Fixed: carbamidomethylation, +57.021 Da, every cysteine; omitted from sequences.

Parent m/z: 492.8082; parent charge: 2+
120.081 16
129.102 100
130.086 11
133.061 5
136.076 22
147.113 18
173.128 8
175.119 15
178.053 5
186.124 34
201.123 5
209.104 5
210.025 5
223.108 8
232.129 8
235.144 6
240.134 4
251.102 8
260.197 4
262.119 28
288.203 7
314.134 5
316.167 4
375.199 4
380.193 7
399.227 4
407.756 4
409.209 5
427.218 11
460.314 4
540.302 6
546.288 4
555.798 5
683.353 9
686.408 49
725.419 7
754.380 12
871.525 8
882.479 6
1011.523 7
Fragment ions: 129.102 y1-18; 130.086 y1-17; 147.113 y1; 260.197 y2; 314.134 PES internal; 407.756 y7^2+; 427.218 PESL internal; 460.314 y4; 540.302 PESLI internal; 686.408 y6; 725.419 b7; 871.525 y8
ID: LGKPESLIK
How sure: 0.99
PTMs: none
Chemical formula: C45H81N11O13
Error: +0.3 ppm
Share of listed intensity explained: 47%
Protein match: dTDP-glucose 4,6-dehydratase (Ferpe_0118, H9U9T5)
Protein positions: 263-271
Another precursor seems to contribute: LSYVEKAHEEIR, 3+, precursor 491.93. Ions: 175.119 y1; 201.123 b2; 288.203 y2; 546.288 y4; 754.380 y6; 882.479 y7; 1011.523 y8

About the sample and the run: The sample was prepared from Fervidobacterium pennivorans DSM 9078. Experimental condition: strain: DSM 9078; genome: CP003260. The protease used was trypsin. Spectra were acquired on Orbitrap Exploris 480.